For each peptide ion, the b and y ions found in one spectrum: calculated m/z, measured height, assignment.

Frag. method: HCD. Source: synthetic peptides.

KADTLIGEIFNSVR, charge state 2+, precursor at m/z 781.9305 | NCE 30
[175.119 8] <y1>
[200.139 6] <b2>
[274.187 1] <y2>
[315.166 18] <b3>
[361.219 2] <y3>
[416.214 5] <b4>
[475.262 4] <y4>
[529.298 24] <b5>
[622.331 12] <y5>
[642.382 26] <b6>
[699.404 3] <b7>
[735.415 14] <y6>
[828.446 5] <b8>
[864.457 11] <y7>
[921.479 100] <y8>
[941.530 4] <b9>
[1034.563 63] <y9>
[1088.599 2] <b10>
[1147.647 19] <y10>
[1248.695 18] <y11>
[1289.674 2] <b12>
[1363.722 17] <y12>
[1434.759 14] <y13>

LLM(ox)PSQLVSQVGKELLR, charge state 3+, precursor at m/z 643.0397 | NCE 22
[175.119 1] <y1>
[227.175 16] <b2>
[358.227 1] <y6++>
[374.211 18] <b3>
[471.264 1] <b4>
[515.306 1] <y9++>
[530.330 1] <y4>
[564.840 1] <y10++>
[621.382 1] <y11++>
[685.412 1] <y12++>
[715.446 1] <y6>
[728.928 2] <y13++>
[763.916 1] <b14++>
[777.454 100] <y14++>
[814.515 1] <y7>
[820.458 1] <b15++>
[850.972 43] <y15++>
[898.507 1] <b8>
[907.514 1] <y16++>
[1029.605 1] <y9>

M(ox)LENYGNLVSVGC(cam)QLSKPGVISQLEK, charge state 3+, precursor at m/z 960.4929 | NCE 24
[147.113 4] <y1>
[261.127 54] <b2>
[276.155 3] <y2>
[389.239 3] <y3>
[390.169 42] <b3>
[485.782 2] <y9++>
[504.212 17] <b4>
[517.298 2] <y4>
[549.830 3] <y10++>
[593.346 5] <y11++>
[604.330 7] <y5>
[649.888 3] <y12++>
[667.276 39] <b5>
[713.917 2] <y13++>
[717.414 5] <y6>
[724.297 4] <b6>
[793.932 3] <y14++>
[822.443 42] <y15++>
[838.340 5] <b7>
[871.977 12] <y16++>
[915.493 82] <y17++>
[951.424 14] <b8>
[965.027 50] <y18++>
[970.557 38] <y9>
[1021.569 22] <y19++>
[1050.492 9] <b9>
[1078.591 18] <y20++>
[1107.102 100] <y21++>
[1137.525 3] <b10>
[1185.684 7] <y11>
[1188.633 38] <y22++>
[1236.593 3] <b11>
[1245.655 56] <y23++>
[1298.768 3] <y12>
[1302.662 7] <b24++>
[1310.176 45] <y24++>
[1366.718 3] <y25++>
[1586.857 2] <y14>
[1643.879 4] <y15>

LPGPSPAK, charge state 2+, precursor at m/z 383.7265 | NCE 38
[147.113 31] <y1>
[211.144 5] <b2>
[218.150 11] <y2>
[250.147 13] <y5++>
[278.658 1] <y6++>
[315.203 91] <y3>
[327.184 50] <y7++>
[402.235 18] <y4>
[499.287 33] <y5>
[556.309 100] <y6>
[653.362 32] <y7>

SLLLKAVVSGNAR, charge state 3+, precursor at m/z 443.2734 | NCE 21
[175.119 2] <y1>
[201.123 31] <b2>
[252.630 10] <y5++>
[302.164 3] <y6++>
[314.207 8] <b3>
[360.199 3] <y3>
[417.220 18] <y4>
[451.264 15] <y9++>
[504.252 70] <y5>
[507.806 18] <y10++>
[564.348 100] <y11++>
[603.321 16] <y6>
[626.424 7] <b6>
[702.389 7] <y7>
[725.492 35] <b7>
[773.426 10] <y8>
[824.560 4] <b8>

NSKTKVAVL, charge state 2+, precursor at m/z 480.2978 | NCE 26
[132.102 38] <y1>
[202.082 31] <b2>
[231.170 49] <y2>
[302.207 6] <y3>
[330.177 6] <b3>
[365.216 14] <b7++>
[379.760 37] <y7++>
[414.751 100] <b8++>
[423.276 42] <y8++>
[431.225 9] <b4>
[529.371 11] <y5>
[559.320 10] <b5>
[630.419 65] <y6>
[658.388 25] <b6>
[729.425 54] <b7>
[758.513 40] <y7>
[828.494 30] <b8>
[845.545 8] <y8>

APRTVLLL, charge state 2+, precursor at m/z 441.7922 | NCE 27
[132.102 27] <y1>
[169.097 1] <b2>
[245.186 16] <y2>
[263.161 1] <b5++>
[319.703 5] <b6++>
[325.198 1] <b3>
[358.270 1] <y3>
[376.245 2] <b7++>
[406.274 1] <y7++>
[525.314 18] <b5>
[638.398 100] <b6>
[714.487 1] <y6>
[751.482 50] <b7>
[811.540 1] <y7>

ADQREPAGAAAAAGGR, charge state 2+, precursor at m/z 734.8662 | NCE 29
[175.119 1] <y1>
[289.162 1] <y3>
[315.130 1] <b3>
[435.233 1] <y11++>
[471.231 2] <b4>
[484.233 1] <b10++>
[502.273 1] <y6>
[519.752 1] <b11++>
[555.270 1] <b12++>
[573.310 1] <y7>
[577.805 1] <y13++>
[600.274 2] <b5>
[641.834 100] <y14++>
[701.369 1] <y9>
[768.363 1] <b7>
[869.459 7] <y11>
[967.459 1] <b10>
[998.501 2] <y12>
[1038.496 1] <b11>
[1109.533 1] <b12>
[1180.571 1] <b13>

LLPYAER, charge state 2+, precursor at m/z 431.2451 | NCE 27
[175.119 4] <y1>
[227.175 10] <b2>
[269.635 1] <y4++>
[304.162 1] <y2>
[318.161 100] <y5++>
[374.703 1] <y6++>
[375.199 15] <y3>
[538.262 22] <y4>
[635.315 83] <y5>
[748.399 1] <y6>

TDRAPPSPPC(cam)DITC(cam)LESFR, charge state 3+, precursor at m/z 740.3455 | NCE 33
[175.119 30] <y1>
[271.140 4] <b5++>
[373.183 7] <b3>
[409.219 14] <y3>
[411.709 4] <b8++>
[444.220 25] <b4>
[538.262 14] <y4>
[541.273 5] <b5>
[597.764 5] <b11++>
[654.306 16] <b12++>
[699.313 19] <y11++>
[725.358 100] <b7>
[747.839 91] <y12++>
[811.377 28] <y6>
[822.410 5] <b8>
[912.424 61] <y7>
[1025.508 21] <y8>
[1140.535 14] <y9>
[1194.521 17] <b11>
[1300.566 15] <y10>
[1397.619 28] <y11>

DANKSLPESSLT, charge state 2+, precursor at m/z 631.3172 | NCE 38
[120.066 25] <y1>
[187.071 26] <b2>
[233.150 29] <y2>
[301.114 18] <b3>
[315.166 1] <b6++>
[320.182 1] <y3>
[363.693 15] <b7++>
[407.214 2] <y4>
[428.214 4] <b8++>
[429.209 25] <b4>
[471.730 1] <b9++>
[515.246 2] <b10++>
[516.241 29] <b5>
[629.325 100] <b6>
[633.309 16] <y6>
[726.378 3] <b7>
[746.393 1] <y7>
[855.421 12] <b8>
[942.453 5] <b9>
[961.520 1] <y9>
[1029.485 8] <b10>

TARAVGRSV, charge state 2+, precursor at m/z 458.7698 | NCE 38
[118.086 62] <y1>
[173.092 41] <b2>
[205.118 47] <y2>
[329.193 21] <b3>
[356.714 56] <b7++>
[400.230 44] <b4>
[418.241 53] <y4>
[499.299 31] <b5>
[517.309 53] <y5>
[556.320 22] <b6>
[588.346 100] <y6>
[799.453 20] <b8>

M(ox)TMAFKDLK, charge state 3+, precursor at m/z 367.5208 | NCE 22
[147.113 22] <y1>
[249.090 7] <b2>
[252.163 4] <y4++>
[260.197 100] <y2>
[325.697 11] <y5++>
[361.216 52] <y6++>
[375.224 12] <y3>
[380.131 1] <b3>
[421.183 10] <b7++>
[426.736 53] <y7++>
[451.168 3] <b4>
[477.260 20] <y8++>
[503.319 8] <y4>
[650.387 11] <y5>
[721.424 18] <y6>
[852.465 2] <y7>